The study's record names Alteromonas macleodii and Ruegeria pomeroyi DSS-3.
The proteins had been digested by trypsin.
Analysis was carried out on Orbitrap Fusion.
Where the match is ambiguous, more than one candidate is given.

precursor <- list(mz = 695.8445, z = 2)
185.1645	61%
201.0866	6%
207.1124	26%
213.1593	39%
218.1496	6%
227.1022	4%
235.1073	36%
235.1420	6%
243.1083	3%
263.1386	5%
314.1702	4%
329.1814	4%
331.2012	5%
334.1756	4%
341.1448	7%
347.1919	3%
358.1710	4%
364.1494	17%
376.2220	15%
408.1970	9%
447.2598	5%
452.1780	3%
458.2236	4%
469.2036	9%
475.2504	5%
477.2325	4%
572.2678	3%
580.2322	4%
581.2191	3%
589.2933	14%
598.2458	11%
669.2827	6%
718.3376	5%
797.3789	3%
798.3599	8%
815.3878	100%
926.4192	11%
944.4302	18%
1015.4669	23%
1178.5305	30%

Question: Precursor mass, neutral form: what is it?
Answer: By the relation M = (m/z − 1.00728) × 2, M is 1389.674 Da.

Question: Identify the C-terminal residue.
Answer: K, lysine.

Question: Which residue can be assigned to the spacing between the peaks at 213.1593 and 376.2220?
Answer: The interval measures 163.0627 and matches tyrosine (Y), residue mass 163.0633.

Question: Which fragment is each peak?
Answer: 218.15 -> y2 +AK, 347.19 -> y3 +E, 475.25 -> y4 +Q, 589.29 -> y5 +N, 718.34 -> y6 +E, 815.39 -> y7 +P, 408.20 -> y7²⁺, 944.43 -> y8 +E, 1015.47 -> y9 +A, 1178.53 -> y10 +Y, 213.16 -> b2 +LV, 376.22 -> b3 +Y, 447.26 -> b4 +A, 329.18 -> y3-H2O, 458.22 -> y4-NH3, 572.27 -> y5-NH3, 797.38 -> y7-H2O, 798.36 -> y7-NH3, 926.42 -> y8-H2O, 185.16 -> a2, 201.09 -> internal AE, 207.11 -> internal YA-CO, 227.10 -> internal EP, 235.11 -> internal YA, 235.14 -> internal VY-CO, 243.11 -> internal NQ, 263.14 -> internal VY, 334.18 -> internal VYA, 341.14 -> internal PEN, 364.15 -> internal YAE, 469.20 -> internal PENQ, 598.25 -> internal PENQE, 669.28 -> internal PENQEA

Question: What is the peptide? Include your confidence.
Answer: LVYAEPENQEAK
Certainty: very high, 99%
Other contenders: -

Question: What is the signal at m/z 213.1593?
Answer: The ion observed at m/z 213.1593 is b2. It represents the first 2 residues (LV), charge 1+.

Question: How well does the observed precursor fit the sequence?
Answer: m/z (calc) = 695.8461; error = -2.3 ppm.